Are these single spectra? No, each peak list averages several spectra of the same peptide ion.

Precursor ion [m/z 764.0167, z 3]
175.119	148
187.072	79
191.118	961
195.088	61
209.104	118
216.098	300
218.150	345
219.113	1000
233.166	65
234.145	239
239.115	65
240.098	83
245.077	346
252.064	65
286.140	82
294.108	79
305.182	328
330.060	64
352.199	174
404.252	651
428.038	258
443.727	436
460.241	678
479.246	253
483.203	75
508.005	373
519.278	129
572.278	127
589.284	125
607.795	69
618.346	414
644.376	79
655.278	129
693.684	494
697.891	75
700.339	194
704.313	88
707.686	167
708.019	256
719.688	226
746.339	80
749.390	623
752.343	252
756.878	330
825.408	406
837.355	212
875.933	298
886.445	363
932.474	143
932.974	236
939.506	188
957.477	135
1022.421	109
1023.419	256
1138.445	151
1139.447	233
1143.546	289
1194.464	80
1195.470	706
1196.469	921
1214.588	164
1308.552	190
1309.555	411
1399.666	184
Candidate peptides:
1. MS[Phospho]QLTHINAAGEAHMVDVSAK: 0.99
Calculated monoisotopic mass: 2289.0283 Da | Cleavages seen: 15 of 20 | From protein: Cyclic pyranopterin monophosphate synthase (moaC, P0A738) | Location: 1-21 | Order not shown by the fragments: M1-Q3, N8-A9, G11-E12, A20-K21
Fragment ions:
218.150,y2
305.182,y3
404.252,y4
519.278,y5
618.346,y6
749.390,y7
886.445,y8
443.727,y8^2
957.477,y9
479.246,y9^2
1143.546,y11
572.278,y11^2
1214.588,y12
607.795,y12^2
1399.666,y14
700.339,y14^2
756.878,y15^2
825.408,y16^2
875.933,y17^2
932.474,y18^2
352.199,int LTH
483.203,int HMVD
932.974,y18^2 M+1

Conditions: Sample organism: Escherichia coli. The technique used to fragment the peptides was HCD.